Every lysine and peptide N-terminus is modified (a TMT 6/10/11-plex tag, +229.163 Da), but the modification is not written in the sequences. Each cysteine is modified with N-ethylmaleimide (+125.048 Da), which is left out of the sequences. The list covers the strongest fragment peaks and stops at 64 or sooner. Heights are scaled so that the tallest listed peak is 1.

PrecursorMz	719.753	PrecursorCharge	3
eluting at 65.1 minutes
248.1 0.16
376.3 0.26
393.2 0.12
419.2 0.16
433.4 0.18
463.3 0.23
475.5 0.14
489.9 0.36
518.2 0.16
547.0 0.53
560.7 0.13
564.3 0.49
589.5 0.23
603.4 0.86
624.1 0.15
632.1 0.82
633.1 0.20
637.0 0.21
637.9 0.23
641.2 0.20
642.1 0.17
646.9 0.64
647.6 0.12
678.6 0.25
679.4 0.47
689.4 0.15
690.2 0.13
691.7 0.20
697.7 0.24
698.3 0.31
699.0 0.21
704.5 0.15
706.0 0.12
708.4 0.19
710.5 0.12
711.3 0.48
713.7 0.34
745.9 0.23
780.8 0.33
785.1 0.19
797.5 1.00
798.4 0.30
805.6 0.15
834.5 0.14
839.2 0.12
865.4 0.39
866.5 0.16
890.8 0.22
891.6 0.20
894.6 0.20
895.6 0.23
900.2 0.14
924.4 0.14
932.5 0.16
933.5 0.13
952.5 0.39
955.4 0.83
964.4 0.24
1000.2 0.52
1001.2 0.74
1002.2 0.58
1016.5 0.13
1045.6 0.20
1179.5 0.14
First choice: KMFIGGLSWDTSK 0.99
Modified residues: only the fixed ones; Monoisotopic mass: 2156.2272 Da; Intensity explained: 37%; Protein match: Heterogeneous nuclear ribonucleoprotein D-like (Hnrnpdl, Q9Z130); Species: Mus musculus; Termini: one end was not made by the enzyme; Stretches of unproven order: K1-I4
Peak identities: 376.3 is y1; 463.3 is y2; 564.3 is y3; 679.4 is y4; 865.4 is y5; 952.5 is y6; 1179.5 is y9; 489.9 is b4++; 547.0 is b6++; 603.4 is b7++; 797.5 is b10++; 839.2 is b11-H2O++; 433.4 is b3++ or y5++; 637.9 is b8-H2O++ or y10-H2O++; 646.9 is y10++ or b8++; 713.7 is precursor-H2O+++; 866.5 is y5 M+1

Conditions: The specimen is from Mus musculus. Proteins were digested with trypsin. Setup: LTQ Orbitrap Velos, CID. Fragment tolerance: 0.5 m/z.